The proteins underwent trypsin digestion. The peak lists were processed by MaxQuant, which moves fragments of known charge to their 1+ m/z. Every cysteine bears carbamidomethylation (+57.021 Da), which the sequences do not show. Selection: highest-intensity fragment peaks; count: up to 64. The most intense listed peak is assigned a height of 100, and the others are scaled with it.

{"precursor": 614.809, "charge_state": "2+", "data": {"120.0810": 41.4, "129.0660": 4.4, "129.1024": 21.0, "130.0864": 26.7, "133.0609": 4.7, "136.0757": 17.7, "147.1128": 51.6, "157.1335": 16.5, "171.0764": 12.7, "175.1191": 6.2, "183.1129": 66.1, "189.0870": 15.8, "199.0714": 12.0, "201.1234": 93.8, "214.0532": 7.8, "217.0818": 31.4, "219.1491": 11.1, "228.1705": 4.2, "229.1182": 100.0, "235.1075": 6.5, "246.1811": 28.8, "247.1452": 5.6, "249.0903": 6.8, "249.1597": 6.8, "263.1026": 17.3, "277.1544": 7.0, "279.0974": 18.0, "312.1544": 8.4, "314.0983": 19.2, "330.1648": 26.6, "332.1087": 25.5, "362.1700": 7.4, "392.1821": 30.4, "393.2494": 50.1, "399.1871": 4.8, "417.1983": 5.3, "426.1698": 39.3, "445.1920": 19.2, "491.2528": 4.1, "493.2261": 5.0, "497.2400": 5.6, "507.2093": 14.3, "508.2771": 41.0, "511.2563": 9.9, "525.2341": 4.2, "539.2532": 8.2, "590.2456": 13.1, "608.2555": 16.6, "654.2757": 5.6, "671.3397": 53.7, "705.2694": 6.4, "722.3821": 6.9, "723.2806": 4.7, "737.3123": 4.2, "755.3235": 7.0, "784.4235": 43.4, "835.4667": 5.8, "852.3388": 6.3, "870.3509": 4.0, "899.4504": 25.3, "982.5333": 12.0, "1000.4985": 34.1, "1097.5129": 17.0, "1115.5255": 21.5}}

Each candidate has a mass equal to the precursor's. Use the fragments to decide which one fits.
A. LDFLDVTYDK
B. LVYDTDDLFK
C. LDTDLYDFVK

C - LDTDLYDFVK. Matches (b and y ions) = 4 for A, 3 for B and 12 for C.

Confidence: 99%
Fragment matches: 120.0810 imm(F), 129.1024 y(1)-H2O, 130.0864 y(1)-NH3, 136.0757 imm(Y), 147.1128 y(1), 189.0870 int. DT-CO, 199.0714 int. DT-H2O, 201.1234 a(2), 217.0818 int. DT, 219.1491 int. FV-CO, 228.1705 y(2)-H2O, 229.1182 b(2), 235.1075 int. DF-CO, 246.1811 y(2), 247.1452 int. FV, 249.1597 int. LY-CO, 263.1026 int. DF, 277.1544 int. LY, 279.0974 int. YD, 312.1544 b(3)-H2O, 314.0983 int. DTD-H2O, 330.1648 b(3), 332.1087 int. DTD, 362.1700 int. DFV, 392.1821 int. DLY, 393.2494 y(3), 417.1983 a(4), 445.1920 b(4), 491.2528 y(4)-NH3, 493.2261 int. TDLY, 507.2093 int. DLYD, 508.2771 y(4), 525.2341 int. YDFV, 539.2532 int. LYDF, 671.3397 y(5), 784.4235 y(6), 899.4504 y(7), 1000.4985 y(8), 1097.5129 y(9)-H2O, 1115.5255 y(9)